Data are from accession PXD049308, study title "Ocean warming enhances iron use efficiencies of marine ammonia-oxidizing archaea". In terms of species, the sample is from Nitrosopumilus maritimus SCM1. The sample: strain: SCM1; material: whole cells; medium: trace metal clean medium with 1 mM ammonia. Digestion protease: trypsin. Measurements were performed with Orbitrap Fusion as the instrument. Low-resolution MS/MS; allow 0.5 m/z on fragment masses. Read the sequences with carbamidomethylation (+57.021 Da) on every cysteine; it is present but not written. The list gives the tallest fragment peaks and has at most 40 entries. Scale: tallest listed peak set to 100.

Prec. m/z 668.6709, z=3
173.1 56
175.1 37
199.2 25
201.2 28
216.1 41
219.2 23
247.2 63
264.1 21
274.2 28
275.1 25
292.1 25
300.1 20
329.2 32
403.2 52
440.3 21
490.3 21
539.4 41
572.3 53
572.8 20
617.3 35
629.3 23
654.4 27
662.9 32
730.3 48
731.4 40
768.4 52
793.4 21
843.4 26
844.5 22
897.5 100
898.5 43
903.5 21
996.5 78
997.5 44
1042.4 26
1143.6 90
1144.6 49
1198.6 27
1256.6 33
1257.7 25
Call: QYQSQLLFVENDQHVR - near certain
Modifications: none
Monoisotopic mass: 2002.9861 Da
Precursor error: +2.4 ppm
Cleavages seen: 11 of 15
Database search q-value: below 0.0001
Precursor neutral mass: 2002.991 Da
Annotation:
175.1  y1
264.1  a2
274.2  y2
292.1  b2
403.2  b3-NH3
539.4  y4
572.3  y9++
617.3  b5-H2O
654.4  y5
662.9  precursor-H2O+++
730.3  b6-H2O
768.4  y6
793.4  y13++
843.4  b7-H2O
897.5  y7
898.5  y7 M+1
996.5  y8
997.5  y8 M+1
1143.6  y9
1144.6  y9 M+1
1256.6  y10
1257.7  y10 M+1